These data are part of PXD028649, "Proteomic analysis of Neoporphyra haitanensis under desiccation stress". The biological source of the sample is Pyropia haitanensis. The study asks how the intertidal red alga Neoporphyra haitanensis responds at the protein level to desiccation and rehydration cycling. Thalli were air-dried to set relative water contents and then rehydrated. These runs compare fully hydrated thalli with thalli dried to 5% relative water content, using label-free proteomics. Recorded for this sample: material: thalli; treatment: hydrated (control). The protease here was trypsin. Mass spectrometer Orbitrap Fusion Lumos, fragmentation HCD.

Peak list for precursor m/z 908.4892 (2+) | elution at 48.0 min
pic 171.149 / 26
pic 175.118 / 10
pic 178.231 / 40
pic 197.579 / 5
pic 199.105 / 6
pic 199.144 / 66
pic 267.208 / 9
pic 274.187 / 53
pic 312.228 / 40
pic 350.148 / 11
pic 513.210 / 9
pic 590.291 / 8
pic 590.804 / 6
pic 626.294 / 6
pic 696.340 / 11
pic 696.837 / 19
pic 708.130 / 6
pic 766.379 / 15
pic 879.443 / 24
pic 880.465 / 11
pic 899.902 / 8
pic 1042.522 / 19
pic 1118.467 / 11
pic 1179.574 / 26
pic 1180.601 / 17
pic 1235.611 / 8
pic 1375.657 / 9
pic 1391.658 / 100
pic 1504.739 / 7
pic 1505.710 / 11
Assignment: VVIIPDHYIFTEDVR
Confidence: 99%
PTMs: none; Precursor mass error: +3.9 ppm; Intensity explained: 75%; Bond coverage: 9 of 14; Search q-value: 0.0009; Protein: Uncharacterized protein (I4F81_005985, A0ACC3BZZ0); Residues: 129-143; Observed mass: 1814.964 Da; Stretches of unproven order: P5-D6, F10-D13
Annotation: 171.149 -> a2, 175.118 -> y1, 199.144 -> b2, 274.187 -> y2, 312.228 -> b3, 350.148 -> internal PDH, 513.210 -> internal PDHY, 590.291 -> y9^2+, 626.294 -> internal PDHYI, 696.340 -> y11^2+, 696.837 -> y11^2+ 13C, 766.379 -> y6, 879.443 -> y7, 1042.522 -> y8, 1179.574 -> y9, 1391.658 -> y11, 1504.739 -> y12